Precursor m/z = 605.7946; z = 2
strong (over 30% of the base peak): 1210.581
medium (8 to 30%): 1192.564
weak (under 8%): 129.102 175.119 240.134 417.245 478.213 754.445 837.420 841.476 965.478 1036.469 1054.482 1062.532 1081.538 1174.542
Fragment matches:
y1 +R: 175.119
y3 +LE: 417.245
y8: 1081.538
b8: 1036.469
b2-H2O: 240.134
parent: 1210.581
What it could be: {"EKWAQELER with a sodium ion in place of a proton (+21.982 Da); the site is not settled": 0.40, "something else": 0.60}
Observed mass: 1209.575 Da

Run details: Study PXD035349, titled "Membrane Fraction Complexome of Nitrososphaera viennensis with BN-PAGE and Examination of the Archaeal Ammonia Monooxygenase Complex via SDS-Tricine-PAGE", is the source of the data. The sample was obtained from Nitrososphaera viennensis EN76. Recorded for this sample: strain: EN76; material: membrane fraction; medium: freshwater medium with ammonium chloride and pyruvate; setting: continuous bioreactor culture; extract: n-dodecyl-beta-D-maltoside solubilised membrane proteins, gel bands. Digestion protease: trypsin. Instrument: Q Exactive HF. Fragment m/z values are singly charged equivalents where a charge could be assigned, and as recorded otherwise.